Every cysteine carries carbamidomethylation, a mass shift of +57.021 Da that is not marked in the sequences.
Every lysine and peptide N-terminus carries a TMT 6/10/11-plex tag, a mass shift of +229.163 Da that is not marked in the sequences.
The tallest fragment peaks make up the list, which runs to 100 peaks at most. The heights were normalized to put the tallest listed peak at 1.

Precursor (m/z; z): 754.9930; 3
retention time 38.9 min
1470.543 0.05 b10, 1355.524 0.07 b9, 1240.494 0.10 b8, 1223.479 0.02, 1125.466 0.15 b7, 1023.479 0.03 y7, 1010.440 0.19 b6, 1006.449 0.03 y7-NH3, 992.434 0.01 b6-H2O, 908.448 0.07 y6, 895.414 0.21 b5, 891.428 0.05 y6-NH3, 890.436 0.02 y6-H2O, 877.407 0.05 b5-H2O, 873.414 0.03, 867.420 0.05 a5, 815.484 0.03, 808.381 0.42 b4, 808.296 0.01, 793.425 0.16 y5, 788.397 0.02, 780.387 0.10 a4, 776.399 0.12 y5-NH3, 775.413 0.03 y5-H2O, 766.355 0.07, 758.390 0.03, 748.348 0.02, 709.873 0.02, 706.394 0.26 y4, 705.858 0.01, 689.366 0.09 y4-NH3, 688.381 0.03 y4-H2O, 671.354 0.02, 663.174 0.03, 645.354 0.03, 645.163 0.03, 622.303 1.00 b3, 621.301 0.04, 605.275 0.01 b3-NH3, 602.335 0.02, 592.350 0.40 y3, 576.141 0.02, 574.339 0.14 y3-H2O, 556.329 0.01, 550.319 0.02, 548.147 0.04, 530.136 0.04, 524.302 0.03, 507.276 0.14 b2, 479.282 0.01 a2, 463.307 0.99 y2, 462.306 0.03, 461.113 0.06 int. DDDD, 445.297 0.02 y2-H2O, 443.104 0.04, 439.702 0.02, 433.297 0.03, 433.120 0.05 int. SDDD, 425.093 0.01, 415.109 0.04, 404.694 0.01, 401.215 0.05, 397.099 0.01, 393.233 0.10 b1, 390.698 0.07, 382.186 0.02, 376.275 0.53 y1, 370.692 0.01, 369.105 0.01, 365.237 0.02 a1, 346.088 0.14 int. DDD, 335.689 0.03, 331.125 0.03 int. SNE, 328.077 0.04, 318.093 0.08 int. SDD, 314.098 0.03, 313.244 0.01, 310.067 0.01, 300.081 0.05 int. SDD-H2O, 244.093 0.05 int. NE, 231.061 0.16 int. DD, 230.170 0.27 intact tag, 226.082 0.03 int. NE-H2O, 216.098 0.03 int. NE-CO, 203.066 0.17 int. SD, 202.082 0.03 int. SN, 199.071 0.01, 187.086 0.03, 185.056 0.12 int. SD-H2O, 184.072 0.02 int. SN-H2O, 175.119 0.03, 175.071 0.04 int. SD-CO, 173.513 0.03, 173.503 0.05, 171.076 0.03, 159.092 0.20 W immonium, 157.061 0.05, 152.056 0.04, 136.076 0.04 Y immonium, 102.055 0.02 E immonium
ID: YNDWSDDDDDSNESK (0.99)
Calculated mass: 2261.9602 Da | Intensity explained: 85% | Protein: Armadillo repeat-containing X-linked protein 3 (ARMCX3, Q9UH62) | Residues: 57-71

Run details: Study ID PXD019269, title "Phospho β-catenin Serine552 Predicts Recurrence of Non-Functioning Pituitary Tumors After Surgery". Sample: Homo sapiens. Sample conditions: material: pituitary tumour tissue; clinical group: non-functioning pituitary tumour; extract: TiO2 phosphopeptide enrichment; tmt channels: non-invasive/non-recurrent (126), invasive (127, 129), recurrent (130); fraction: bRPLC fraction 7. The proteins were cleaved with trypsin. Measured on LTQ Orbitrap (HCD).